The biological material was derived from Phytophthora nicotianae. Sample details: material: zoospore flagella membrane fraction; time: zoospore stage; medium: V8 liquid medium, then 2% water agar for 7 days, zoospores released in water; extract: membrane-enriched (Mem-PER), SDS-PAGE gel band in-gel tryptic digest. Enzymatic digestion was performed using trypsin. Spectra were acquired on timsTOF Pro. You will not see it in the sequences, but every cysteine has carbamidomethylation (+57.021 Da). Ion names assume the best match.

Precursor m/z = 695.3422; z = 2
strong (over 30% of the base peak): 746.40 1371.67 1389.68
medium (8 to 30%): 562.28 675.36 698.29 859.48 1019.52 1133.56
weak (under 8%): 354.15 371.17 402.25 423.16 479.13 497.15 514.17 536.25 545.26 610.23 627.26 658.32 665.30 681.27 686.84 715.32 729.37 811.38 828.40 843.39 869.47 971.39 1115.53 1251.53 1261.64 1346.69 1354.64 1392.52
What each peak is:
precursor	1389.68
y6	746.40
y5	675.36
y4	562.28
y9	1133.56
y7	859.48
y8	1019.52
b6-NH3	698.29
precursor-NH3(2+)	686.84
b5-NH3	627.26
b4-NH3	514.17
y3	402.25
b7-NH3	811.38
b6	715.32
b7	828.40
b3	371.17
y6-NH3	729.37
y5-NH3	658.32
y4-NH3	545.26
b8-NH3	971.39
Peptide candidates:
  QQNCLALCINR: near certain, 99%
Modified residues: only the fixed ones | Precursor error: +3.3 ppm | Explained intensity: 59% | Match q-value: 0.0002 | Precursor neutral mass: 1388.670 Da